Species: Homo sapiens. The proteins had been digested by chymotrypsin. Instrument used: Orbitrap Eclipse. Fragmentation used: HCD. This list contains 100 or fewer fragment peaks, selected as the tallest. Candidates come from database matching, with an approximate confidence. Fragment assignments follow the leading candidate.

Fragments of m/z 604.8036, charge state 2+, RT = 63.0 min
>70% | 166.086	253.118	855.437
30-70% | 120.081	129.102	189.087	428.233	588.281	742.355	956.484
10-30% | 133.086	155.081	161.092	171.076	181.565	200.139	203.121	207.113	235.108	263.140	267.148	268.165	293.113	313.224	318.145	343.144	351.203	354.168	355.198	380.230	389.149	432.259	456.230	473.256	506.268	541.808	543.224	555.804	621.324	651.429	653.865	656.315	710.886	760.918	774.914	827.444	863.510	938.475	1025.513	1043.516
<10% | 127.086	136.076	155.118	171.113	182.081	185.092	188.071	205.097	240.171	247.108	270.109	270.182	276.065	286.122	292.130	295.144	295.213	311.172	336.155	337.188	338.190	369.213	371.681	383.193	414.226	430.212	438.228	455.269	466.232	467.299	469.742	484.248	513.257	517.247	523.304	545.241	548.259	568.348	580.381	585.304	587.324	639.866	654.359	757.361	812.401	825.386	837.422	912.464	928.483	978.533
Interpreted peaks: 166.086 -> y1 +F | 253.118 -> y2 +S | 354.168 -> y3 +T | 621.324 -> y6 +PGL | 200.139 -> b2 +AK | 313.224 -> b3 +I | 473.256 -> b4 +C[Carbamidomethyl] | 588.281 -> b5 +D | 742.355 -> b7 +PG | 371.681 -> b7^2+ | 855.437 -> b8 +L | 956.484 -> b9 +T | 1043.516 -> b10 +S | 235.108 -> y2-H2O | 336.155 -> y3-H2O | 295.213 -> b3-H2O | 456.230 -> b4-NH3 | 837.422 -> b8-H2O | 938.475 -> b9-H2O | 469.742 -> b9-H2O^2+ | 1025.513 -> b10-H2O | 513.257 -> b10-H2O^2+ | 827.444 -> a8 | 127.086 -> internal PG-CO | 155.081 -> internal PG | 161.092 -> internal TS-CO | 171.076 -> internal TS-H2O | 171.113 -> internal GL | 189.087 -> internal TS | 268.165 -> internal PGL | 270.109 -> internal DPG | 276.065 -> internal C[Carbamidomethyl]D | 369.213 -> internal PGLT | 383.193 -> internal DPGL | 389.149 -> internal IC[Carbamidomethyl]D | 517.247 -> internal KIC[Carbamidomethyl]D | 120.081 -> immonium F
Likeliest peptide: AKIC[Carbamidomethyl]DPGLTSF
Posterior probability: 0.99
Mods: carbamidomethylation on C4
Calculated monoisotopic mass: 1207.5907 Da
Bond coverage: 8 of 10
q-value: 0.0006
Protein match: Calcium/calmodulin-dependent protein kinase type II subunit beta (CAMK2B, Q13554)
Position in protein: 558-568
Order not fixed by the main ion series: A1-K2, P6-G7